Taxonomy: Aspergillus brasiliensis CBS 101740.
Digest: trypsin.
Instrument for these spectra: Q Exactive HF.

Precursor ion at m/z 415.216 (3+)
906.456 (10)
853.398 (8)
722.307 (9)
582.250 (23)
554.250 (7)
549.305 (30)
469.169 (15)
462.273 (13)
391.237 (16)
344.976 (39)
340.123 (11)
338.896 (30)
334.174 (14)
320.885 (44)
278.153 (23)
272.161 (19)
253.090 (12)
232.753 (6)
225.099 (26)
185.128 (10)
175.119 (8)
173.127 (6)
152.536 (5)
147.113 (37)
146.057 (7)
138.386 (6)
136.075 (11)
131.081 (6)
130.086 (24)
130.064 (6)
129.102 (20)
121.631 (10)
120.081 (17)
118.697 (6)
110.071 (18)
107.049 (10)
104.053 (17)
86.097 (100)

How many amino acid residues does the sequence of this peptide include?
Residue count: 11.

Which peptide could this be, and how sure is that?
ISHDELSALMK, probability 0.99

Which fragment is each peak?
86.097 is L/I immonium | 104.053 is M immonium | 110.071 is H immonium | 129.102 is y1-H2O | 130.086 is y1-NH3 | 147.113 is y1 | 173.127 is a2 | 185.128 is internal-AL | 225.099 is internal-SH | 253.090 is internal-HD | 272.161 is internal-LSA | 278.153 is y2 | 340.123 is internal-SHD | 391.237 is y3 | 462.273 is y4 | 469.169 is internal-SHDE | 549.305 is y5 | 582.250 is b5 | 853.398 is b8 | 906.456 is y8

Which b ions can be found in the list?
b5 and b8.

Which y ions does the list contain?
y1, y2, y3, y4, y5 and y8.

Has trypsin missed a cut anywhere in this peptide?
Zero.

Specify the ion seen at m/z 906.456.
m/z 906.456 = y8; the last 8 residues (DELSALMK), charge 1+.